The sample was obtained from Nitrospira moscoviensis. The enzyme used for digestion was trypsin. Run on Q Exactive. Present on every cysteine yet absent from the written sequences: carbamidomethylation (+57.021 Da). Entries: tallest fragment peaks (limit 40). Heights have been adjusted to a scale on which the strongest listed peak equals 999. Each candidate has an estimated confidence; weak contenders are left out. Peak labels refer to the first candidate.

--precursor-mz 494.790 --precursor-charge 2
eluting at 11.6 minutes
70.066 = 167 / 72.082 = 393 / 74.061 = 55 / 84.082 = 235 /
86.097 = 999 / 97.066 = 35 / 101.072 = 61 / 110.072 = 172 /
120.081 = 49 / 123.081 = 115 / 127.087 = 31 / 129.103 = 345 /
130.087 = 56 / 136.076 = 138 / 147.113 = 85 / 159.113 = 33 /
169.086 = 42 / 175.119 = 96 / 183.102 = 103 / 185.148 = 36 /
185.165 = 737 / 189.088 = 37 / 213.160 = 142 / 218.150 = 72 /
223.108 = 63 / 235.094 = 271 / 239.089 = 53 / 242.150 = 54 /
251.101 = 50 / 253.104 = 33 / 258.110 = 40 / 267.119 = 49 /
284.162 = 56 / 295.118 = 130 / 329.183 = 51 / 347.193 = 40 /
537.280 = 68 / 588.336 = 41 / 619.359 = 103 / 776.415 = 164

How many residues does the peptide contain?
9 amino acid residues.

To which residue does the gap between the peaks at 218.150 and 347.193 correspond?
Gap of 129.043 observed, consistent with residue mass 129.043 for glutamate (E).

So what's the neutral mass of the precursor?
It is 987.565 Da, since (m/z − 1.00728) × 2 gives that value.

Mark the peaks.
147.113 [y1 +K]; 218.150 [y2 +A]; 347.193 [y3 +E]; 588.336 [y5 +LQ]; 776.415 [y7 +ST]; 213.160 [b2 +LV]; 129.103 [y1-18]; 130.087 [y1-17]; 329.183 [y3-18]; 185.165 [a2]; 189.088 [int ST]; 242.150 [int LQ]; 258.110 [int QE]; 72.082 [V immonium]; 74.061 [T immonium]; 84.082 [K-17 immonium]; 86.097 [L/I immonium]; 101.072 [Q immonium]

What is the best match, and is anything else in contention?
* LVSTLQEAK	99%

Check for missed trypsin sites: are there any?
No.

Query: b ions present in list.
b2.

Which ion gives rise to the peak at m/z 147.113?
You are looking at y1 at m/z 147.113, which corresponds to the last residue (K), charge 1+.

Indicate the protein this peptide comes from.
Proteasome-associated ATPase (arc, A0A0K2GG68), residues 77 to 85.